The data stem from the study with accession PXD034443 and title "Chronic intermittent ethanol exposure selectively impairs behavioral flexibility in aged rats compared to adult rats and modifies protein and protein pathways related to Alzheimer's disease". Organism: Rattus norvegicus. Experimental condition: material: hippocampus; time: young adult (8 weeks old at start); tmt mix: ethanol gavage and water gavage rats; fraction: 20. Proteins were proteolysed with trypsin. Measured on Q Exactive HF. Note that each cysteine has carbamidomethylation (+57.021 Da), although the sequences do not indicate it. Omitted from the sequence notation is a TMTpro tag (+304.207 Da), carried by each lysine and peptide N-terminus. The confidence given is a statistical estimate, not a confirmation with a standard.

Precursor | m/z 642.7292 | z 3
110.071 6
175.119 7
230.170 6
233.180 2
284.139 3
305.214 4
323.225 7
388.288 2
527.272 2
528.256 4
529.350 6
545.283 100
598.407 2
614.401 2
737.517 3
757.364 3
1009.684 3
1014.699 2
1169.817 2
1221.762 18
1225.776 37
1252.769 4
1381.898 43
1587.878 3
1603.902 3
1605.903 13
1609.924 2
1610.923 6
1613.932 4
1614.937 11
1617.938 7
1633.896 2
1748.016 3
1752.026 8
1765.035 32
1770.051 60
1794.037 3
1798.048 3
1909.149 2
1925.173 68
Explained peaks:
y1	175.119
cleaved tag	305.214
y4-H2O	527.272
y4-NH3	528.256
y4	545.283
b1	737.517
y6	757.364
b2	1169.817
b4	1381.898
Interpretation: KKPDPWSR
Probability: 0.98
Runners-up: none in contention
Elemental formula: C70[13C]21H147N17[15N]6O21 | Theoretical neutral mass: 1925.1669 Da | Explained intensity: 34% | Bond coverage: 4 of 7 | Measured neutral mass: 1925.166 Da | Residues whose order the peaks leave open: P3-D4, P5-S7